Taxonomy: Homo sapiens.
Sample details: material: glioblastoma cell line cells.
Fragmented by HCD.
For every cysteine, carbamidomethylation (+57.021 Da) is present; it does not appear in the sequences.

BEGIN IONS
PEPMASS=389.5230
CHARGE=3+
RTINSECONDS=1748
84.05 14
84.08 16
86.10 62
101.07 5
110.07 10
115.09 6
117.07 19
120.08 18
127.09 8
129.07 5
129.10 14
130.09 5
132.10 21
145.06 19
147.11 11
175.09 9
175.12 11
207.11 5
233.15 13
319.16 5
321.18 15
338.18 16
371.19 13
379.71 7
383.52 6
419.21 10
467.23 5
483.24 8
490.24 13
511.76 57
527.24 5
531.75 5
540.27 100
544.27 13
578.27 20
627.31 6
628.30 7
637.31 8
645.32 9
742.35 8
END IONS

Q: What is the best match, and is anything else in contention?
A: SGGQVRDEYR - 99%

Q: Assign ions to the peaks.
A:
  84.05 imm. E-H2O
  101.07 imm. Q
  117.07 a(2)
  145.06 b(2)
  175.12 y(1)
  338.18 y(2)
  383.52 precursor-H2O+++
  419.21 y(6)++
  467.23 y(3)
  483.24 y(7)++
  511.76 y(8)++
  531.75 y(9)-NH3++
  540.27 y(9)++

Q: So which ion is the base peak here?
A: For m/z 540.27, the assignment is y(9)++: the last 9 residues (GGQVRDEYR), charge 2+.